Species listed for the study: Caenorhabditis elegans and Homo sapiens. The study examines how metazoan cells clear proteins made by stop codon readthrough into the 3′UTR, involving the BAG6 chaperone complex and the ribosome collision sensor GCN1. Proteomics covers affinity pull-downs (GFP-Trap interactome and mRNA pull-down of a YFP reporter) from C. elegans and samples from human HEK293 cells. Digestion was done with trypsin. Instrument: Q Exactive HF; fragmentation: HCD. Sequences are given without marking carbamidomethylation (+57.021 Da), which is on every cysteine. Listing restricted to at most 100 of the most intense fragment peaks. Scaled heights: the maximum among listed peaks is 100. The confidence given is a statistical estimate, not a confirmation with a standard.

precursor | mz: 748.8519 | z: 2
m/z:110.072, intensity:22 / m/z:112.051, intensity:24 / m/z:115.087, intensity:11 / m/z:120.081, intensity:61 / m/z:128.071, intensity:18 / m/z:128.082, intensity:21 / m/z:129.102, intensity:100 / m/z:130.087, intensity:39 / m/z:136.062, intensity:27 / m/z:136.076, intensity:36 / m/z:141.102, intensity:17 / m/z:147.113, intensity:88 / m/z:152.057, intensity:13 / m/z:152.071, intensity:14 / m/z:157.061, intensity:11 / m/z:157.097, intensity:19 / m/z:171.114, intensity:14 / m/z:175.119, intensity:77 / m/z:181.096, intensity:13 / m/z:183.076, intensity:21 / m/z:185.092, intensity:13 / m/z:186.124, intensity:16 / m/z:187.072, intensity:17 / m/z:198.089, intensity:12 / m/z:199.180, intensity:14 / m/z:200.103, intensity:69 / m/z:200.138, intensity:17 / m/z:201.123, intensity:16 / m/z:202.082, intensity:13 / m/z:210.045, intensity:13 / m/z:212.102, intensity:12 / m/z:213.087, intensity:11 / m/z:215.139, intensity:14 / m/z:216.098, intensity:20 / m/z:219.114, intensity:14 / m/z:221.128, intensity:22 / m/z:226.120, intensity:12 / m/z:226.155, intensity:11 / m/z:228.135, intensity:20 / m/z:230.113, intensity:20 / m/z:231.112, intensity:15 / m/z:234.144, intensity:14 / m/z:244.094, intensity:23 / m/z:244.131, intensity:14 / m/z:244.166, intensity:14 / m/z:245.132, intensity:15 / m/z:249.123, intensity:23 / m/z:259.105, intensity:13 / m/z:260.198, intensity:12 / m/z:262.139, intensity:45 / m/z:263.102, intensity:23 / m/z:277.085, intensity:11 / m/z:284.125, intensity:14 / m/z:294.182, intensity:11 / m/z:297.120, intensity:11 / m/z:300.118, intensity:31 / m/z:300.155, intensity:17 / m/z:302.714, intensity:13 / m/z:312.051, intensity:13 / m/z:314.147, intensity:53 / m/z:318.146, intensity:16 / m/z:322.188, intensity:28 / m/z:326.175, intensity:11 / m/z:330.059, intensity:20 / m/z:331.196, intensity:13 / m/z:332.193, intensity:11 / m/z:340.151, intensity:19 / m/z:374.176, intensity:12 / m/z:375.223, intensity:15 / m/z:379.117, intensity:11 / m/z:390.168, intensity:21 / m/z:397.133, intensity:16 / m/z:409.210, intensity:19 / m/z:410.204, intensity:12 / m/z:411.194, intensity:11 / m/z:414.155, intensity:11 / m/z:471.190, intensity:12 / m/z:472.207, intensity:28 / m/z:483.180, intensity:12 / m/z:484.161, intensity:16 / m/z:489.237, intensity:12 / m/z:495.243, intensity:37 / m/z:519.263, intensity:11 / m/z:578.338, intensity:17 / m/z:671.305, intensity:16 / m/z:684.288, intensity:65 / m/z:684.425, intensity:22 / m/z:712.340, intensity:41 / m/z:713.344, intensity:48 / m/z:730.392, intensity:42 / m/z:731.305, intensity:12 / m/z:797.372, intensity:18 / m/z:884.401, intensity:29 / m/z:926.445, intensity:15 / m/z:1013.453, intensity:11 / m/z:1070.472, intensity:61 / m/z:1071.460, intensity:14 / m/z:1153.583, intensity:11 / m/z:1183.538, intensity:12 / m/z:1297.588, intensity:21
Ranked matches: {"AQNLGESLPDCHR": "99%"}
PTMs: only the fixed ones
Precursor error: +3.7 ppm
Cleavages seen: 10 of 12
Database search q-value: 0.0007
Source protein: Spectrin beta chain (unc-70, E0AHA7)
Measured neutral mass: 1495.689 Da
Assigned peaks:
175.119 y1
200.103 b2
684.288 y5
1070.472 y9
314.147 b3
713.344 y12^2
884.401 y7
472.207 y3
110.072 immonium H
1297.588 y11
183.076 b2-17
797.372 y6
300.155 int LGE
1183.538 y10
410.204 b4-17
297.120 b3-17
1013.453 y8